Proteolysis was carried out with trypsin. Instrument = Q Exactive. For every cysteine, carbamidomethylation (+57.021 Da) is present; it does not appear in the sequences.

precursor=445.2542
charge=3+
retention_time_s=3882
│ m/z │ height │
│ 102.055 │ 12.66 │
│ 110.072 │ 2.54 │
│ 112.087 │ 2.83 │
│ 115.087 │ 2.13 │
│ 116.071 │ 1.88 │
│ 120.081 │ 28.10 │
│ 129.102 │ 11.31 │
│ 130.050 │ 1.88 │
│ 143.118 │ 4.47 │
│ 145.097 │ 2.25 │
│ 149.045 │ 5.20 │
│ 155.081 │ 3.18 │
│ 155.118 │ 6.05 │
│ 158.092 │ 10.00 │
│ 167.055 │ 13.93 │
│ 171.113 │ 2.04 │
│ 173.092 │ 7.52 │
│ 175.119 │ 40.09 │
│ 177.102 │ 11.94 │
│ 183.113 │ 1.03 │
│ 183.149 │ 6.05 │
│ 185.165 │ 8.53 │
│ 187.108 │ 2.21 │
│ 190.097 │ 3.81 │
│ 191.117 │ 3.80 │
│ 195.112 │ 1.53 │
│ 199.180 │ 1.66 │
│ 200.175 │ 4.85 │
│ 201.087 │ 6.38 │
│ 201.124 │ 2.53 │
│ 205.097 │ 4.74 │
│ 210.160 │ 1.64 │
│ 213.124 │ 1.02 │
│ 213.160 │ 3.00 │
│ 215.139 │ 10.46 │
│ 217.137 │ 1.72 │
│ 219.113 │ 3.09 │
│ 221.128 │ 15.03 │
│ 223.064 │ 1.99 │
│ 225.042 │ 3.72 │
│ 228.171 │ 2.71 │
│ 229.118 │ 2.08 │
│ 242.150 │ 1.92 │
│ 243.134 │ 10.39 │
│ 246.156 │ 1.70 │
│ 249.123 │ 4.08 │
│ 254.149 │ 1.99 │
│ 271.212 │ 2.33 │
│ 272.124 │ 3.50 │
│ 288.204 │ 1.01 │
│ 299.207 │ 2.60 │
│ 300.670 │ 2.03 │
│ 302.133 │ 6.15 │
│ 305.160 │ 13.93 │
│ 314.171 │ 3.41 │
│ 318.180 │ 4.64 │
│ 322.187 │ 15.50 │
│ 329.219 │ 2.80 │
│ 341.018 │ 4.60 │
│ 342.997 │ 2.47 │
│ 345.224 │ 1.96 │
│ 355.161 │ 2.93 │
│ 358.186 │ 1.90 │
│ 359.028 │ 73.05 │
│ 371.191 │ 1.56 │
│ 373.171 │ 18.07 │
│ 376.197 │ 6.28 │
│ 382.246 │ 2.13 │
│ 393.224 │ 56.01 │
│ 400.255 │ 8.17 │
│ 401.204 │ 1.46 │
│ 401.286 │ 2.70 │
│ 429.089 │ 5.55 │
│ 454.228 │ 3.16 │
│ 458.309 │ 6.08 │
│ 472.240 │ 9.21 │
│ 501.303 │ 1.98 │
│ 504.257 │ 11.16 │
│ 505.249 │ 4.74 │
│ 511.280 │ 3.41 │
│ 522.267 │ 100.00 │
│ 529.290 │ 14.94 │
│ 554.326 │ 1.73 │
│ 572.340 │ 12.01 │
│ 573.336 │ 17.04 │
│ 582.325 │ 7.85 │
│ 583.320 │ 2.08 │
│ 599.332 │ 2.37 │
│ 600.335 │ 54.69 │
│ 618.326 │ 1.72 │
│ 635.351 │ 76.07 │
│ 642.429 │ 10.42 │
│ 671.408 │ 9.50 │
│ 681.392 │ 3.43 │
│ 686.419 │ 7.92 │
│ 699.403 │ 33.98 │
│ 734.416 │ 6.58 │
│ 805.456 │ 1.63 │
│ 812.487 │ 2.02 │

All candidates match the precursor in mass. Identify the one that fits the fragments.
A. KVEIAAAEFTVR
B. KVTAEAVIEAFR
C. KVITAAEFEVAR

Pick B, KVTAEAVIEAFR.

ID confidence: confident, 99%
Peak labels: 102.055 = immonium E | 112.087 = immonium R-NH3 | 120.081 = immonium F | 143.118 = internal-AV-CO | 145.097 = internal-TA-CO | 155.081 = internal-TA-H2O | 158.092 = y1-NH3 | 171.113 = internal-AV | 173.092 = internal-TA | 175.119 = y1 | 183.113 = internal-VT-H2O | 185.165 = internal-VI-CO | 191.117 = internal-AF-CO | 200.175 = a2 | 201.087 = internal-AE | 201.124 = internal-VT | 210.160 = b2-H2O | 213.160 = internal-VI | 215.139 = internal-IE-CO | 219.113 = internal-AF | 228.171 = b2 | 243.134 = internal-IE | 272.124 = internal-AEA | 300.670 = b6^2 | 302.133 = internal-TAE | 305.160 = y2-NH3 | 314.171 = internal-IEA | 318.180 = y5^2 | 322.187 = y2 | 329.219 = b3 | 371.191 = internal-AEAV | 373.171 = internal-TAEA | 376.197 = y3-NH3 | 382.246 = b4-H2O | 393.224 = y3 | 400.255 = b4 | 401.204 = internal-VTAE | 504.257 = y4-H2O | 522.267 = y4 | 572.340 = a6 | 582.325 = b6-H2O | 600.335 = b6 | 618.326 = y5-NH3 | 635.351 = y5 | 671.408 = a7 | 681.392 = b7-H2O | 699.403 = b7 | 734.416 = y6 | 805.456 = y7 | 812.487 = b8
Apparently also in the isolation window: GFIDLVAR (2+, m/z 445.76): 205.097 = b2 | 246.156 = y2 | 345.224 = y3 | 458.309 = y4 | 573.336 = y5 | 686.419 = y6